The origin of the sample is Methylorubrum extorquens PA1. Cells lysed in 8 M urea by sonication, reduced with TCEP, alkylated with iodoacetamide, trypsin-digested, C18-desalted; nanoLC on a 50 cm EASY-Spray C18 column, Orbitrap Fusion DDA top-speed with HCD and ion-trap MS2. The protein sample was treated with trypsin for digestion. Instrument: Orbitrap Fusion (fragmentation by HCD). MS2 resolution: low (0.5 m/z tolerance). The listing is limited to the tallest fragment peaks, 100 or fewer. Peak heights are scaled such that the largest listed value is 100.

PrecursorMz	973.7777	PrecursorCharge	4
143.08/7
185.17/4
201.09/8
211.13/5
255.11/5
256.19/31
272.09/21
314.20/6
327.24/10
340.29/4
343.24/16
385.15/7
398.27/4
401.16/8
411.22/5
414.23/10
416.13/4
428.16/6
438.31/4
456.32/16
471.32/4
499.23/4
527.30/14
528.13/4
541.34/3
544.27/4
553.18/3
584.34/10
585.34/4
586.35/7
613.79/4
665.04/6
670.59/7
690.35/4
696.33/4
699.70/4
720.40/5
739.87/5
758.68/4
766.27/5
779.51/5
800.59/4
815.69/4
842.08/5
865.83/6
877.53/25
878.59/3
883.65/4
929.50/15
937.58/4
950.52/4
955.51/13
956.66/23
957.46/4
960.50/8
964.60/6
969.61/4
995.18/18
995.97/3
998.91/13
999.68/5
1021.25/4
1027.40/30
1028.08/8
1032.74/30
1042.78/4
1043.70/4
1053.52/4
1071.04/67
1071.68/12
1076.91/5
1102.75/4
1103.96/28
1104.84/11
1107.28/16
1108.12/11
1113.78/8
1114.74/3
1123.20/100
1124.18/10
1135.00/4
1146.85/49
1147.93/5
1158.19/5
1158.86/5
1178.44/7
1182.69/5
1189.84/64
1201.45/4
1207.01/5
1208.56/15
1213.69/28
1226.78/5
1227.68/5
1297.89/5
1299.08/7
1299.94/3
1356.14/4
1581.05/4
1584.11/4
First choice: AAIAEAGVDLDRPVVTTC(cam)GSGVTAAIVALALETLGKEPR
Probability: 99%
Modifications: carbamidomethylation on C18
Calculated monoisotopic mass: 3891.0776 Da
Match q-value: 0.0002
Protein: 3-mercaptopyruvate sulfurtransferase (sseA, A0A2N9ARF7)
Position in protein: 221-259
Assignments: 272.09 (y2), 401.16 (y3), 201.09 (y3²⁺), 586.35 (y5), 800.59 (y7), 929.50 (y8), 1113.78 (y10), 1226.78 (y11), 1297.89 (y12), 1581.05 (y15), 955.51 (y19²⁺), 998.91 (y20²⁺), 1027.40 (y21²⁺), 1107.28 (y22²⁺), 1208.56 (y24²⁺), 956.66 (y28³⁺), 1103.96 (y32³⁺), 143.08 (b2), 256.19 (b3), 327.24 (b4), 456.32 (b5), 527.30 (b6), 584.34 (b7), 1182.69 (b12), 1021.25 (b21²⁺), 1071.04 (b22²⁺), 255.11 (y2-NH3), 438.31 (b5-H2O), 528.13 (b6 isotope), 585.34 (b7 isotope), 1114.74 (y10 isotope), 1227.68 (y11 isotope)